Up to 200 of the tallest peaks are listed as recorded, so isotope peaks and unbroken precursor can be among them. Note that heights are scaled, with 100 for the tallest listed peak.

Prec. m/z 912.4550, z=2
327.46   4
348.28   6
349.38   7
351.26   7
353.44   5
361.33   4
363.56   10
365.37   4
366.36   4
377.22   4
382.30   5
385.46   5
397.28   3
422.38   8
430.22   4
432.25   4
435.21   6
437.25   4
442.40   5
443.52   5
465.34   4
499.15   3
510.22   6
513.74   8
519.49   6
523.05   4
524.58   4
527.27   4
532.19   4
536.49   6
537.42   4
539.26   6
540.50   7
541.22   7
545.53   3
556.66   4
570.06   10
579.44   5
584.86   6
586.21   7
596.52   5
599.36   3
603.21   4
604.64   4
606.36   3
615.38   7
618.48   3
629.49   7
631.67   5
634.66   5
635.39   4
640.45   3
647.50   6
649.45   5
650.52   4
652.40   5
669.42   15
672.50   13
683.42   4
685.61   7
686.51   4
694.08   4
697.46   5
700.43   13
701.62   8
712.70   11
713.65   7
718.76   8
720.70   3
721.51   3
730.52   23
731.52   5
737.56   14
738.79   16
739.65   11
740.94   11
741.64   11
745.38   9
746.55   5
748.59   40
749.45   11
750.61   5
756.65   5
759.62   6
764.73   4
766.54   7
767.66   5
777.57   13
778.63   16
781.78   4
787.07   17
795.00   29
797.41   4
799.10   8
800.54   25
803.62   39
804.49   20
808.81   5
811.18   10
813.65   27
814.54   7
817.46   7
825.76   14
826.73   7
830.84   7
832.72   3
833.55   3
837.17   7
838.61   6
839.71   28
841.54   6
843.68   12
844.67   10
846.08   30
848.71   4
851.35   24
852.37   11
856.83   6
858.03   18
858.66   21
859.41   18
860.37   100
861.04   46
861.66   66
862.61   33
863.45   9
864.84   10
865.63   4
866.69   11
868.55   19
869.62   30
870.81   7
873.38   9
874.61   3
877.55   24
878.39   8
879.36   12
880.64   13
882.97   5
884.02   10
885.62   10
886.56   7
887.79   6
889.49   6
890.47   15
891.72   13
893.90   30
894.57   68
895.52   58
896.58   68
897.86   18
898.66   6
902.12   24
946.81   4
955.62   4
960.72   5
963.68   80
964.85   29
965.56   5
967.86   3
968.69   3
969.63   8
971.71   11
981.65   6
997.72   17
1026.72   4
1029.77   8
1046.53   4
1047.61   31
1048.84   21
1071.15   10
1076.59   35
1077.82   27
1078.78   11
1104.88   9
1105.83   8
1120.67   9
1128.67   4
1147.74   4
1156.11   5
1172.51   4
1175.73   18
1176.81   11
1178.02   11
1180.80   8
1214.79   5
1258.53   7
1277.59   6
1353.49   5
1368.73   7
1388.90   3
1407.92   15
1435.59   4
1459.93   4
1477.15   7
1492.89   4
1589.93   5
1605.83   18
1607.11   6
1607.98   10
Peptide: M(ox)TVSTLVLGEGATEAEIS, probability 80%
Marked peaks: b4 = 435.21; b5 = 536.49; b7-H2O = 730.52; b7-H2O iso1 = 731.52; b7 = 748.59; b7 iso1 = 749.45; y8 = 777.57; a8 = 833.55; b8-H2O = 843.68; b8 = 861.66; b8 iso1 = 862.61; y10 = 963.68; y10 iso1 = 964.85; b10-H2O = 1029.77; b10 = 1047.61; y11 = 1076.59; y12 or b12 = 1175.73; b16 = 1605.83

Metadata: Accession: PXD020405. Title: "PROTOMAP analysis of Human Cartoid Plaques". This one is from Homo sapiens. Conditions of this sample: material: carotid atherosclerotic plaque tissue; clinical group: carotid atherosclerosis; method: SDS-PAGE in-gel tryptic digest, label-free LC-MS/MS; fraction: gel band 16. The proteins were cleaved with trypsin. Fragmentation: CID. Expect fragment mass errors of up to 0.5 m/z.